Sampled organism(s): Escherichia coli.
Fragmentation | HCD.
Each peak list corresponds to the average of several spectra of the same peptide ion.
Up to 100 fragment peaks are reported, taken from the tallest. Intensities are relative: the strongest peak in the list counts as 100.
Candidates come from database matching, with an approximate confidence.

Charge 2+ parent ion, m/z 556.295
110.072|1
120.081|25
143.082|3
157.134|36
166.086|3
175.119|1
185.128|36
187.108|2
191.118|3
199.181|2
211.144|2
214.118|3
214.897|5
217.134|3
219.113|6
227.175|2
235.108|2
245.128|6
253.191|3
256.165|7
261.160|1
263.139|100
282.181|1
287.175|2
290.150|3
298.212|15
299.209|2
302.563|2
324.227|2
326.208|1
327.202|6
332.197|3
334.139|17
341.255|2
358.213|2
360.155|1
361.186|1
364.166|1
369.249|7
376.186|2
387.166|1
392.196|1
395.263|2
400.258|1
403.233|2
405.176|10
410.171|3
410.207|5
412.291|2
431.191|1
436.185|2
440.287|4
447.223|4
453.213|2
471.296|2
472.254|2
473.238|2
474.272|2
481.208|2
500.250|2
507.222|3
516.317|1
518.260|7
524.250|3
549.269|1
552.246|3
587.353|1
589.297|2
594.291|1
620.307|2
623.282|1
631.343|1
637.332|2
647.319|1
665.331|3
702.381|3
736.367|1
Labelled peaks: 120.081 = immonium F; 143.082 = internal-AA; 157.134 = a2; 166.086 = y1; 185.128 = b2; 191.118 = internal-AF-CO; 199.181 = internal-LL-CO; 219.113 = internal-AF; 227.175 = internal-LL; 245.128 = y2-H2O; 256.165 = internal-LAA; 263.139 = y2; 290.150 = internal-AAF; 298.212 = b3; 334.139 = internal-AFD; 341.255 = a4; 360.155 = internal-DFP; 369.249 = b4; 392.196 = y3-H2O; 403.233 = internal-LAAF; 405.176 = internal-AAFD; 410.171 = internal-FDF; 410.207 = y3; 412.291 = a5; 440.287 = b5; 481.208 = internal-AFDF; 507.222 = y4-H2O; 587.353 = b6; 702.381 = b7
Best hit: ALLAAFDFPF [99%]
Modified residues: none
Theoretical neutral mass: 1110.5750 Da
Bond coverage: 8 of 9
Protein match: Large ribosomal subunit protein uL5 (rplE, P62399)
Protein positions: 168-177
Organism: Escherichia coli
Residues whose order the peaks leave open: A1-L2